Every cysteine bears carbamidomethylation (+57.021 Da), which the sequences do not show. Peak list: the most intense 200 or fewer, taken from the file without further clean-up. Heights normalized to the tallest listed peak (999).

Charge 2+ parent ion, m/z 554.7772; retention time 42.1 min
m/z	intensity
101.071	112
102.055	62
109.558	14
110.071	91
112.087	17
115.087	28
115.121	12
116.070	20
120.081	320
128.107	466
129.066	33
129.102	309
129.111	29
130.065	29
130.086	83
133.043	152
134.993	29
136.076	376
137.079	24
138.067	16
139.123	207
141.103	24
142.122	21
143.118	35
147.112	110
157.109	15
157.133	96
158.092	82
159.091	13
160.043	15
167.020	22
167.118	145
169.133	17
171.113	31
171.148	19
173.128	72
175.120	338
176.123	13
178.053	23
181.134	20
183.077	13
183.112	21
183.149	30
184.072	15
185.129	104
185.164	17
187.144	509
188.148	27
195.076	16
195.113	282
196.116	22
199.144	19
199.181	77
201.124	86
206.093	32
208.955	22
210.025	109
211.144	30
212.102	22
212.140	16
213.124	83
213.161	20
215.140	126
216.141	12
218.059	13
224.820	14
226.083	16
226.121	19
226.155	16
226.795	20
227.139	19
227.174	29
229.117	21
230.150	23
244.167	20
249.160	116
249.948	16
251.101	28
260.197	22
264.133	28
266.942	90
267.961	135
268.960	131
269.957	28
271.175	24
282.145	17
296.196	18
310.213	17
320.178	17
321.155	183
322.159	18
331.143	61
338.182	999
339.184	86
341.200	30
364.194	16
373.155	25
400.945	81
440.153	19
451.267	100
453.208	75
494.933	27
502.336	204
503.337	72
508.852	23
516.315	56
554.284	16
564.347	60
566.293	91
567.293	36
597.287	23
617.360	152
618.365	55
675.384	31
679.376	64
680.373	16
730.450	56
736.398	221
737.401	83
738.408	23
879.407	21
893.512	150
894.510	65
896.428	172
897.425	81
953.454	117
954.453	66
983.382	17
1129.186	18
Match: (ac)-LGCGLLDYR
Confidence in the match: 0.99
PTMs: acetylation on the N-terminus
Organism: Homo sapiens
Residues the ladder does not order: none
Peak identities: immonium R-NH3 (112.09), a1 (128.11), a1+i (129.11), immonium C(cam) (133.04), immonium Y (136.08), immonium Y+i (137.08), internal-GL-CO (143.12), y1-H2O (157.11), y1-NH3 (158.09), internal-GL (171.11), y1 (175.12), y1+i (176.12), a2 (185.13), b2-H2O (195.11), b2-H2O+i (196.12), internal-LL-CO (199.18), internal-LD-CO (201.12), b2 (213.12), internal-GC (218.06), internal-LL (227.17), internal-LD (229.12), y2-NH3 (321.16), y2-NH3+i (322.16), internal-CGL (331.14), y2 (338.18), y2+i (339.18), b3 (373.16), y3 (453.21), y4 (566.29), y4+i (567.29), y5 (679.38), y6 (736.40), y6+i (737.40), y6+2i (738.41), y7-NH3 (879.41), y7 (896.43), y7+i (897.43), y8 (953.45), y8+i (954.45)

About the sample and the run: The sample was obtained from Homo sapiens. Sample details: material: ejaculated spermatozoa. The proteins were cleaved with trypsin. Method used for fragmentation: HCD.